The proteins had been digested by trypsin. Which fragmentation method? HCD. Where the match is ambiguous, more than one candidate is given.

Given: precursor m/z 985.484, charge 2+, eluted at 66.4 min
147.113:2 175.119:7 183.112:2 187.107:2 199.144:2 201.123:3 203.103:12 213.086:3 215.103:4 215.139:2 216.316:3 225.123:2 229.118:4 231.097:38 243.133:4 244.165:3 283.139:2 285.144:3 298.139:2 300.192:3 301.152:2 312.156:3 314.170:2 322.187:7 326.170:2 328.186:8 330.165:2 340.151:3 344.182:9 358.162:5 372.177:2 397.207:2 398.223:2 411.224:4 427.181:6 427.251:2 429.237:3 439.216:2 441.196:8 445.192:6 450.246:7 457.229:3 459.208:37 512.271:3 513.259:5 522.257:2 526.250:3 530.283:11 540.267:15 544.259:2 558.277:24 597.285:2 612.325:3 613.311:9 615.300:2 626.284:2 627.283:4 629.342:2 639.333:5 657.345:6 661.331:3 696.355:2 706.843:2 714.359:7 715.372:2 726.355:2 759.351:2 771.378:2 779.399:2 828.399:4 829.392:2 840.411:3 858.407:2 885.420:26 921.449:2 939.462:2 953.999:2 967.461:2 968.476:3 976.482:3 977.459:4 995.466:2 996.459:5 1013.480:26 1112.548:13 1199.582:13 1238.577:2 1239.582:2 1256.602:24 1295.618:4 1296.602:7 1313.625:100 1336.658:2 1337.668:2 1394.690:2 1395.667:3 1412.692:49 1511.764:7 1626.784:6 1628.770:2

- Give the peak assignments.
  175.119 = y1 +R, 322.187 = y2 +F, 450.246 = y3 +Q, 613.311 = y4 +Y, 828.399 = y6 +NT, 885.420 = y7 +G, 1013.480 = y8 +Q, 1112.548 = y9 +V, 1199.582 = y10 +S, 1313.625 = y12 +GG, 1412.692 = y13 +V, 706.843 = y13++, 1511.764 = y14 +V, 1626.784 = y15 +D, 231.097 = b2 +TE, 344.182 = b3 +L, 459.208 = b4 +D, 558.277 = b5 +V, 657.345 = b6 +V, 1256.602 = b13, 995.466 = y8-H2O, 996.459 = y8-NH3, 1295.618 = y12-H2O, 1296.602 = y12-NH3, 1394.690 = y13-H2O, 1395.667 = y13-NH3, 213.086 = b2-H2O, 326.170 = b3-H2O, 441.196 = b4-H2O, 540.267 = b5-H2O, 639.333 = b6-H2O, 696.355 = b7-H2O, 840.411 = b9-H2O, 1239.582 = b13-NH3, 203.103 = a2, 530.283 = a5, 976.482 = precursor-H2O++, 187.107 = internal SV, 199.144 = internal VV, 201.123 = internal LD-CO, 215.103 = internal DV, 215.139 = internal EL-CO, 225.123 = internal EL-H2O, 229.118 = internal LD, 243.133 = internal EL, 301.152 = internal VGGS, 314.170 = internal DVV, 328.186 = internal LDV, 340.151 = internal ELD-H2O, 358.162 = internal ELD, 457.229 = internal ELDV

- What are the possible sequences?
  TELDVVGGSVQGNTYQFR (99%)